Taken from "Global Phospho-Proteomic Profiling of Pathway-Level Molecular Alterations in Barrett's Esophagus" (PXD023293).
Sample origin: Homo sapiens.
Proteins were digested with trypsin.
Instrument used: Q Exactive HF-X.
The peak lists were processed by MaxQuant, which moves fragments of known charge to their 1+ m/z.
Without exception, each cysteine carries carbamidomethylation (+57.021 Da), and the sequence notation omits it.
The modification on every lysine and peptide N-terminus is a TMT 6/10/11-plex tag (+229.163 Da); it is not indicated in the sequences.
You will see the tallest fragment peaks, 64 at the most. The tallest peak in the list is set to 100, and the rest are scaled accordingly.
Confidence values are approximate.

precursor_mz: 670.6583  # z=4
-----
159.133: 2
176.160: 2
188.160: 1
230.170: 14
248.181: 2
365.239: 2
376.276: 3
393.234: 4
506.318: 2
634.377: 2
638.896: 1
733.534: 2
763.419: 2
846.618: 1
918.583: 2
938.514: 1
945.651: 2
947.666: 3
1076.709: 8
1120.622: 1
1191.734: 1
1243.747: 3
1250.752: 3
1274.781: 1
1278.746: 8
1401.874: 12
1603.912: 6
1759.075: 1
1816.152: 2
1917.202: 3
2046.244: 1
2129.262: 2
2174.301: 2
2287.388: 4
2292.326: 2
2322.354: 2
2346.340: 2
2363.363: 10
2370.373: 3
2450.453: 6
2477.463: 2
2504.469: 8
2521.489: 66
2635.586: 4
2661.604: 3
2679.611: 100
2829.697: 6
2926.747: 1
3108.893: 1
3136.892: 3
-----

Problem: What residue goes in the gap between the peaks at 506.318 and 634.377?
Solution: Measured gap 128.059 versus residue mass 128.059: a match to glutamine (Q).

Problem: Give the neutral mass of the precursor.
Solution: 2678.604 Da = 4 × (m/z − 1.00728).

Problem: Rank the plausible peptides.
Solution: YLQETGKPLDETLKK
Match probability: 99%

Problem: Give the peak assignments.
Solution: tag ion at 230.170, a1 at 365.239, y1 at 376.276, b1 at 393.234, b2 at 506.318, b3 at 634.377, y2 at 733.534, b4 at 763.419, y3 at 846.618, y4 at 947.666, y5 at 1076.709, y6 at 1191.734, a7 at 1250.752, b7 at 1278.746, y8 at 1401.874, b10 at 1603.912, y10 at 1816.152, y11 at 1917.202, y12 at 2046.244, y13 at 2174.301, y14 at 2287.388, precursor at 2679.611

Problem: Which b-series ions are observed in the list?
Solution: b1, b2, b3, b4, b7 and b10.

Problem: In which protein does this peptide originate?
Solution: Annexin A1 (ANXA1, P04083), residues 84 to 98.

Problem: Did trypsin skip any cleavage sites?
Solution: The chain stayed uncut after K14, which makes 1.

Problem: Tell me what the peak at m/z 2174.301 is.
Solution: The peak at m/z 2174.301 is assigned to y13, which represents the last 13 residues (QETGKPLDETLKK), charge 1+.